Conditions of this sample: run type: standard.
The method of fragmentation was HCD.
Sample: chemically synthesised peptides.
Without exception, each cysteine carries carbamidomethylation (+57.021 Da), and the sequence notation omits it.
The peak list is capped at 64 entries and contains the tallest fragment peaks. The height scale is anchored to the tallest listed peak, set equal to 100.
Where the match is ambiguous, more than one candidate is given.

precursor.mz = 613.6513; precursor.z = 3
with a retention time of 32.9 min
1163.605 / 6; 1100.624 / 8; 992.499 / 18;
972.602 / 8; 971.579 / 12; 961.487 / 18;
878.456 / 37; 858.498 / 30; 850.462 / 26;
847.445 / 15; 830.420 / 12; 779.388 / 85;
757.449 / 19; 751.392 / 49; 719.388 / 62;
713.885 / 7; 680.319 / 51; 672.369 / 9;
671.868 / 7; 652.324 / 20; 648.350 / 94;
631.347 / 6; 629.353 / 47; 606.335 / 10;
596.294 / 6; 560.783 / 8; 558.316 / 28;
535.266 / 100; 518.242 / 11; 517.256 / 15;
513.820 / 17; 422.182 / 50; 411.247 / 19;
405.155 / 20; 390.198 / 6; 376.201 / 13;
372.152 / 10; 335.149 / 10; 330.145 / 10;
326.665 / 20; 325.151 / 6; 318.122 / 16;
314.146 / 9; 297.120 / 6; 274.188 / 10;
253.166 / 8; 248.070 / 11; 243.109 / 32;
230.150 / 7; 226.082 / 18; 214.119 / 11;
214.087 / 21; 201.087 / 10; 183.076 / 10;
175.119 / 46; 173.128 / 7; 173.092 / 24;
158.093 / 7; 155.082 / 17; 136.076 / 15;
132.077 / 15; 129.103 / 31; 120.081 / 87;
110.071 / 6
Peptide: LRCSYVVNQAILSCR
How sure: 99%
Alternatives: none close
Chemical formula: C77H131N25O23S2; Calculated mass: 1837.9291 Da; Explained intensity: 60%; Cleavages seen: 11 of 14; Precursor neutral mass: 1837.932 Da; Residues the ladder does not order: L1-S4
Identified fragments:
1163.605 / 6 (?); 1100.624 / 8 (?); 992.499 / 18 (b8);
972.602 / 8 (?); 971.579 / 12 (?); 961.487 / 18 (y8);
878.456 / 37 (b7); 858.498 / 30 (?); 850.462 / 26 (a7);
847.445 / 15 (y7); 830.420 / 12 (y7-NH3); 779.388 / 85 (b6);
757.449 / 19 (?); 751.392 / 49 (a6); 719.388 / 62 (y6);
713.885 / 7 (?); 680.319 / 51 (b5); 672.369 / 9 (?);
671.868 / 7 (?); 652.324 / 20 (a5); 648.350 / 94 (y5);
631.347 / 6 (?); 629.353 / 47 (?); 606.335 / 10 (?);
596.294 / 6 (?); 560.783 / 8 (b9²⁺); 558.316 / 28 (?);
535.266 / 100 (y4); 518.242 / 11 (y4-NH3); 517.256 / 15 (b4);
513.820 / 17 (?); 422.182 / 50 (y3); 411.247 / 19 (?);
405.155 / 20 (y3-NH3); 390.198 / 6 (b6²⁺); 376.201 / 13 (?);
372.152 / 10 (?); 335.149 / 10 (y2); 330.145 / 10 (?);
326.665 / 20 (?); 325.151 / 6 (?); 318.122 / 16 (y2-NH3);
314.146 / 9 (internal-NQA); 297.120 / 6 (?); 274.188 / 10 (?);
253.166 / 8 (b2-NH3); 248.070 / 11 (internal-CS); 243.109 / 32 (internal-NQ);
230.150 / 7 (?); 226.082 / 18 (?); 214.119 / 11 (internal-VN);
214.087 / 21 (?); 201.087 / 10 (?); 183.076 / 10 (?);
175.119 / 46 (y1); 173.128 / 7 (?); 173.092 / 24 (?);
158.093 / 7 (y1-NH3); 155.082 / 17 (?); 136.076 / 15 (immonium Y);
132.077 / 15 (?); 129.103 / 31 (?); 120.081 / 87 (?);
110.071 / 6 (?)